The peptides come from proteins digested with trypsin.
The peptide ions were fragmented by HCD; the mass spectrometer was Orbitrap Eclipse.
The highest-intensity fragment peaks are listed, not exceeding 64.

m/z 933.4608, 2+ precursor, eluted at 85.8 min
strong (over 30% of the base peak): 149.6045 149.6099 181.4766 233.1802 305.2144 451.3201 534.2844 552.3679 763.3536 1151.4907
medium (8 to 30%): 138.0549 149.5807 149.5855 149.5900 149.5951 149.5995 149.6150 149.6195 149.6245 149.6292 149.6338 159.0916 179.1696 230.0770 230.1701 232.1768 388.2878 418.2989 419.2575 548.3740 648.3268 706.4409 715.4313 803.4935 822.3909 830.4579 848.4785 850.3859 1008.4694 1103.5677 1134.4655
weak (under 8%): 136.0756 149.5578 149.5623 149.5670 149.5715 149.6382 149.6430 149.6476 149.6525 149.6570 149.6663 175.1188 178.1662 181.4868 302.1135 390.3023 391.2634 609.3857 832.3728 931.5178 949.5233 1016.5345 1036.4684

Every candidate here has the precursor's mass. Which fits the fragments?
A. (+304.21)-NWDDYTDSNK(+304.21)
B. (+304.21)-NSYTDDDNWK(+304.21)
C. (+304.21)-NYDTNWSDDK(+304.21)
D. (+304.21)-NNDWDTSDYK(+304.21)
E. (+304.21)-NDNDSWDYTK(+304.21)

E

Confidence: secure, 99%
Peaks accounted for:
- Y immonium, 136.08
- W immonium, 159.09
- tag ion, 305.21
- a1, 391.26
- b1, 419.26
- y1, 451.32
- b2, 534.28
- y2, 552.37
- b3, 648.33
- y3, 715.43
- b4, 763.35
- a5, 822.39
- y4, 830.46
- b5-H2O, 832.37
- b5, 850.39
- a6, 1008.47
- y5, 1016.53
- b6, 1036.47
- y6, 1103.57
- b7-NH3, 1134.47
- b7, 1151.49